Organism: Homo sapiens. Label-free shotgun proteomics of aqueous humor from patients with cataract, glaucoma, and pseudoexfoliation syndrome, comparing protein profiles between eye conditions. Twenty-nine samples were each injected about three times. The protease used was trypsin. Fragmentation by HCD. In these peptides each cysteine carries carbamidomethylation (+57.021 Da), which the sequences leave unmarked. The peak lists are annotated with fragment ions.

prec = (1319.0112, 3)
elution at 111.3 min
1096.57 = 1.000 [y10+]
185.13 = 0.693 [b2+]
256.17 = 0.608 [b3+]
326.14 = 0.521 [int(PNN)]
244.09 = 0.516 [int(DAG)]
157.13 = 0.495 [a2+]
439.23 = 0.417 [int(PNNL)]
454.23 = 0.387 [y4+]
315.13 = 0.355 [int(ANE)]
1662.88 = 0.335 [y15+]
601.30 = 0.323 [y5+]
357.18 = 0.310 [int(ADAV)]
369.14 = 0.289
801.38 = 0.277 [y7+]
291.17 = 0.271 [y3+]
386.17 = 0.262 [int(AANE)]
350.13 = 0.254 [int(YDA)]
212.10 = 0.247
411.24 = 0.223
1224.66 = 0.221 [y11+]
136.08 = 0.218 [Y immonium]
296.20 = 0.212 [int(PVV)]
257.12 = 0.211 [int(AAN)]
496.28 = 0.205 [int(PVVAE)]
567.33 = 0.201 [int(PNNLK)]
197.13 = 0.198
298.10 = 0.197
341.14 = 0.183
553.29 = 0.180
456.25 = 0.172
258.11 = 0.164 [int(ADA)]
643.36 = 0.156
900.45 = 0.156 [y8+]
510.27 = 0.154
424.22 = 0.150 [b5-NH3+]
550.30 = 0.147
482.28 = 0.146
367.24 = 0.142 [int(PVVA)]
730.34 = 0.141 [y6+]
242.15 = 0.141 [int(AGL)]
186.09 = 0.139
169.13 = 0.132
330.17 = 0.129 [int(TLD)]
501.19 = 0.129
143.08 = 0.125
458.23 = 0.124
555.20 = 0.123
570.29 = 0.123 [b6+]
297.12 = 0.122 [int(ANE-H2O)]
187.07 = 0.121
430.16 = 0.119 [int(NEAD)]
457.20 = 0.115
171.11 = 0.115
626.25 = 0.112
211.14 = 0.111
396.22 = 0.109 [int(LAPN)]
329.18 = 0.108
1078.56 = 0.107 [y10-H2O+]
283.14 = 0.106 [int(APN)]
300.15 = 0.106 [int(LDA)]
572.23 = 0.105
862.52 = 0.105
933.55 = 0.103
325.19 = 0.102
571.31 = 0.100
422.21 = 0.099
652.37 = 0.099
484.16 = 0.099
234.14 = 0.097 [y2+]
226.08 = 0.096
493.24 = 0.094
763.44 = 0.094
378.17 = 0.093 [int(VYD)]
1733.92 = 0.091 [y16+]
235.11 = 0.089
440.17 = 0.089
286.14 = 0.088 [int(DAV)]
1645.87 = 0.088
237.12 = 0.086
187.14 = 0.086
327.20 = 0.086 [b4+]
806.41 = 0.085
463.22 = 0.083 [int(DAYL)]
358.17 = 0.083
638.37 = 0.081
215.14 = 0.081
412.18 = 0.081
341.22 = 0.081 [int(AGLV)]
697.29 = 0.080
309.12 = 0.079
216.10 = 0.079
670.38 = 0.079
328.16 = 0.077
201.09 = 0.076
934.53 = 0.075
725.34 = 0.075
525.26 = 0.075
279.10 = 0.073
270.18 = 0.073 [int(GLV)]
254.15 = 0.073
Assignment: AIAANEADAVTLDAGLVYDAYLAPNNLKPVVAEFYGSK via the M+1 peak, probable
Mods: none
Calculated mass: 3953.0098 Da
Explained intensity: 62%
Protein's organism: Homo sapiens
Measured neutral mass: 3954.012 Da (M+1 peak)